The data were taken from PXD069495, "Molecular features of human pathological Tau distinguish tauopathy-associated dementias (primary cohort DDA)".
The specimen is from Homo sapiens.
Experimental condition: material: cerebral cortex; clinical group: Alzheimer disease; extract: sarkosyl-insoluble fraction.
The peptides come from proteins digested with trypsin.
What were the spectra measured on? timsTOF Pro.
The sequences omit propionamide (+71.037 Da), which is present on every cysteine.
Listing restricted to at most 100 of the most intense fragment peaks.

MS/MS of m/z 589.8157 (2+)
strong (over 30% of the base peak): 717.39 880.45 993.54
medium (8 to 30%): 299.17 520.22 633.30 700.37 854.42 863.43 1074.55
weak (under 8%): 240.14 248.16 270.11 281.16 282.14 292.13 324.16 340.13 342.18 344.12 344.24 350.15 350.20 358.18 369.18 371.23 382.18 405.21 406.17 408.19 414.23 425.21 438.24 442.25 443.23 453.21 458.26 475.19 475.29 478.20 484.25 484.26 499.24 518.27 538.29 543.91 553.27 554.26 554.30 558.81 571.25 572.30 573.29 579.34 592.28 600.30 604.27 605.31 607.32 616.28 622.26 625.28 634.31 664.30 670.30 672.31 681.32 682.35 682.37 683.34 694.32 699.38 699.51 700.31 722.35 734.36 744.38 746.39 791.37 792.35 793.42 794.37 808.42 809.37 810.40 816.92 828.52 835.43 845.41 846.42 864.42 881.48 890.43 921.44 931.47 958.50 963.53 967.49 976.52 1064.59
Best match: NAIYQNNLTK
ID confidence: high, 99%
Mass error: +6.5 ppm
Explained intensity: 55%
Source protein: Glutathione reductase, mitochondrial (GSR, P00390)
Location: 155-164
Organism: Homo sapiens
Specificity: one end was not made by the enzyme
Identified fragments: 880.45 y7, 993.54 y8, 717.39 y6, 700.37 y6-NH3, 299.17 b3, 863.43 y7-NH3, 520.22 internal YQNN, 292.13 internal YQ, 572.30 y5-NH3, 475.29 y4, 342.18 internal NNL, 443.23 internal NNLT, 699.38 y6-H2O, 405.21 internal IYQ, 406.17 internal YQN, 281.16 b3-H2O, 976.52 y8-NH3, 248.16 y2, 458.26 y4-NH3, 282.14 b3-NH3, 350.20 y6-H2O^2, 931.47 b8, 1064.59 y9